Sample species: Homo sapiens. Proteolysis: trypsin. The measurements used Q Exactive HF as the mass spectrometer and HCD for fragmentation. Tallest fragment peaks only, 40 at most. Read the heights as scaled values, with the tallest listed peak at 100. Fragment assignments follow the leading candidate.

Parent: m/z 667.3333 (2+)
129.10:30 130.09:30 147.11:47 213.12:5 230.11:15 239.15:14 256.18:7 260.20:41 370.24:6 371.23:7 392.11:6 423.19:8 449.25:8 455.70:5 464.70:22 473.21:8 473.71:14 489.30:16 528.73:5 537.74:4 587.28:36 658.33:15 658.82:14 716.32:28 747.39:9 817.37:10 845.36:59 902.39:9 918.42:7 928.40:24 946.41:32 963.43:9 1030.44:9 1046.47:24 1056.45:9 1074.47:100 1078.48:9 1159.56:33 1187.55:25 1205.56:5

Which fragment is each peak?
{"147.11": "y1", "260.20": "y2", "489.30": "y4", "747.39": "y6", "1078.48": "y9", "256.18": "b2", "587.28": "b5", "716.32": "b6", "845.36": "b7", "423.19": "b7++", "946.41": "b8", "473.71": "b8++", "1074.47": "b9", "537.74": "b9++", "1187.55": "b10", "129.10": "y1-H2O", "130.09": "y1-NH3", "370.24": "y3-H2O", "371.23": "y3-NH3", "239.15": "b2-NH3", "928.40": "b8-H2O", "464.70": "b8-H2O++", "1056.45": "b9-H2O", "528.73": "b9-H2O++", "817.37": "a7", "918.42": "a8", "1046.47": "a9", "1159.56": "a10", "658.33": "precursor-H2O++", "658.82": "precursor-NH3++", "230.11": "internal TQ"}

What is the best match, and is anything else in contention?
VRESDEETQIK
Confidence: confident, 99%
Other contenders: none

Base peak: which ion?
The identity of the m/z 1074.47 peak is b9: the first 9 residues (VRESDEETQ), charge 1+.